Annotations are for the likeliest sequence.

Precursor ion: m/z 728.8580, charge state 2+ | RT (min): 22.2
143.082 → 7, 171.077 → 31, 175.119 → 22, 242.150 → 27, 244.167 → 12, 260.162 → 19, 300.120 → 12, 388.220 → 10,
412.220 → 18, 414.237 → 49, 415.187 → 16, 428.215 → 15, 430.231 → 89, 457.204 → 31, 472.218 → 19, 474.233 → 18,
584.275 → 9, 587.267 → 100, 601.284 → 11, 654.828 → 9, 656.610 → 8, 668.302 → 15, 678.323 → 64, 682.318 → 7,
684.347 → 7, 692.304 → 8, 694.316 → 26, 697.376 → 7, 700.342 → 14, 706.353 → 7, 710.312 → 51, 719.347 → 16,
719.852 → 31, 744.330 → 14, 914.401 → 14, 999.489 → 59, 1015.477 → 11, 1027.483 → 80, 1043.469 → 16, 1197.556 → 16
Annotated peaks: 260.162 y2 +P(ox)K; 430.231 y4 +P(ox)G; 700.342 y14^2+; 744.330 b8; 914.401 b10 +P(ox)G; 1027.483 b11 +I; 1197.556 b13 +P(ox)G; 242.150 y2-H2O; 412.220 y4-H2O; 999.489 a11; 719.852 precursor-H2O^2+; 472.218 internal ERGE
Sequence: GERGEAGSP(ox)GIP(ox)GP(ox)K
ID confidence: 40%

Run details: The sample material stems from Mus musculus. Recorded for this sample: strain: C57BL/6J; genotype: wild type; material: peritoneum; site: original labeled patch; treatment: surface matrix labeling with NHS-biotin and distant injury; time: 24 hours post injury; extract: streptavidin pulldown of biotin-labeled matrix. Digestion was done with trypsin. Spectra from Q Exactive HF, fragmentation method HCD.